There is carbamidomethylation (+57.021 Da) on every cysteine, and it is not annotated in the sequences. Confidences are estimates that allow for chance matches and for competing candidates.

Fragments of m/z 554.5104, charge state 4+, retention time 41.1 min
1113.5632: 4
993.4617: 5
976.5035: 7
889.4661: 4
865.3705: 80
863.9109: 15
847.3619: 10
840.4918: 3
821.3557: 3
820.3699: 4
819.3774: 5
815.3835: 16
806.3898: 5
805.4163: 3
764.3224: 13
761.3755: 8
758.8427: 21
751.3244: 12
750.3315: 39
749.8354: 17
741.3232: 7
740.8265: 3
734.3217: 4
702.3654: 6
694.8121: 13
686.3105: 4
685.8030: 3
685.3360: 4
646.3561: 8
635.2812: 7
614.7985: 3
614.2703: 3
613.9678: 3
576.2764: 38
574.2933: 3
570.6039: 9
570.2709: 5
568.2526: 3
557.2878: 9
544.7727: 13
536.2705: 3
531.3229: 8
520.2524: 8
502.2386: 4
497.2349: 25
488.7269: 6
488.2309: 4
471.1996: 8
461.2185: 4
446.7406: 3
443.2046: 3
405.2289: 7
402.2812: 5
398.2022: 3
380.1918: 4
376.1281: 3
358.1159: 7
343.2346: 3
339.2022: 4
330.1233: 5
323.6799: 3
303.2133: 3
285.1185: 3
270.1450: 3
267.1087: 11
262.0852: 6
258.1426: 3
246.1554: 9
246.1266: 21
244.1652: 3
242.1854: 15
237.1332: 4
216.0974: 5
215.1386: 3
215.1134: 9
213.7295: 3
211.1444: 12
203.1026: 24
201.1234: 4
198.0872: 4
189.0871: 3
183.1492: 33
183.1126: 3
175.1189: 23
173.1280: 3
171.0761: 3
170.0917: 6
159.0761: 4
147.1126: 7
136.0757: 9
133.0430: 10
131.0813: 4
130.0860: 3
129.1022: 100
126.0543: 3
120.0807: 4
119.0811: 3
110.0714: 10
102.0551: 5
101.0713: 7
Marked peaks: {"y1": 175.1189, "y2": 303.2133, "y4": 531.3229, "y5": 646.3561, "y5 2+": 323.6799, "y6": 761.3755, "y7": 889.4661, "y8": 976.5035, "y9": 1113.5632, "y9 2+": 557.2878, "y10 2+": 614.7985, "y11 2+": 694.8121, "y12 2+": 758.8427, "y13 2+": 815.3835, "y14 2+": 863.9109, "y14 3+": 576.2764, "y15 3+": 613.9678, "b3": 216.0974, "b4": 376.1281, "y11-H2O 2+": 685.8030, "y12-H2O 2+": 749.8354, "y12-NH3 2+": 750.3315, "b3-H2O": 198.0872, "b4-H2O": 358.1159, "b5-H2O": 471.1996, "b6-H2O": 568.2526, "int PIQ": 339.2022, "Q immonium": 101.0713, "H immonium": 110.0714, "C(cam) immonium": 133.0430, "y11-H2O 2+ isotope": 686.3105}
ID: GGTCIPIQCDHSKDDDIKR (prob. 0.99)
PTMs: only the fixed ones
Calculated mass: 2214.0158 Da
Precursor mass error: -1.5 ppm
Intensity explained: 34%
Bond coverage: 15 of 18
Neutral mass: 2214.012 Da
Residues whose order the peaks leave open: G1-T3, D16-I17

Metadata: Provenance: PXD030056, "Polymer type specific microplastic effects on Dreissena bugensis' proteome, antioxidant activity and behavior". Sample origin: Dreissena rostriformis bugensis. Experimental condition: material: digestive gland. Digestion was done with trypsin. Run on Q Exactive HF-X.